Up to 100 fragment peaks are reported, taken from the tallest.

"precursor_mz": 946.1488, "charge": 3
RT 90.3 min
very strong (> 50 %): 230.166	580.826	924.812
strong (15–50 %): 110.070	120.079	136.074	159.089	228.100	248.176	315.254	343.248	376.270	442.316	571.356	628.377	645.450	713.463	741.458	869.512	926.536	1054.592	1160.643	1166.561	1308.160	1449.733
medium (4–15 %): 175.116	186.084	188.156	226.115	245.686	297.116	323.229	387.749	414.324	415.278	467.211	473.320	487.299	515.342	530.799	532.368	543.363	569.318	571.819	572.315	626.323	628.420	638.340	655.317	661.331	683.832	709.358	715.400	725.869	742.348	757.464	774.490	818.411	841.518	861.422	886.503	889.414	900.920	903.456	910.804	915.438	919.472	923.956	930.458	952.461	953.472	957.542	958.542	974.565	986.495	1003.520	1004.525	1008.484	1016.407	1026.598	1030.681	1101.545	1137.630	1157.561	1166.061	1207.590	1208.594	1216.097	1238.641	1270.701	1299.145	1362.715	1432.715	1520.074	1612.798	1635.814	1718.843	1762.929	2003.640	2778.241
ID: [+229.1629]-LVEGLQGQM[+15.9949]WSSDWAEELRK[+229.1629], probability 0.99
Molecular formula: C120[13C]8H200N30[15N]2O38S | Calculated monoisotopic mass: 2835.4631 Da | Intensity explained: 64% | Backbone bonds with an ion: 17 of 19 | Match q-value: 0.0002 | Residues whose order the peaks leave open: A15-E16
Annotation: 159.089 (immonium W), 186.084 (QG internal), 230.166 (cleaved tag), 315.254 (a1+), 323.229 (y3++), 343.248 (b1+), 376.270 (y1+), 387.749 (y4++), 414.324 (a2+), 442.316 (b2+), 515.342 (y2-NH3+), 532.368 (y2+), 543.363 (a3+), 571.356 (b3+), 571.819 (y7-H2O++), 572.315 (y7-NH3++), 580.826 (y7++), 628.377 (b4+), 628.420 (y3-NH3+), 638.340 (y8++), 645.450 (y3+), 713.463 (a5+), 741.458 (b5+), 757.464 (y4-NH3+), 774.490 (y4+), 818.411 (y11++), 841.518 (a6+), 869.512 (b6+), 886.503 (y5-NH3+), 924.812 (precursor-CH4SO+++), 926.536 (b7+), 957.542 (y6-NH3+), 958.542 (y6-NH3+ iso1), 974.565 (y6+), 1026.598 (a8+), 1054.592 (b8+), 1137.630 (b9-CH4SO+), 1160.643 (y7+), 1432.715 (y10-NH3+), 1449.733 (y10+), 1612.798 (b13-CH4SO+), 1635.814 (y11+), 1718.843 (y12-CH4SO+)

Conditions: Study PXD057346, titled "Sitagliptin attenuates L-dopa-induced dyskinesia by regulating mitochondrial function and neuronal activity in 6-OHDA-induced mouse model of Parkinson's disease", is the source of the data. Taxon: Mus musculus. Proteolysis: trypsin. Mass spectrometer Orbitrap Exploris 240, fragmentation HCD.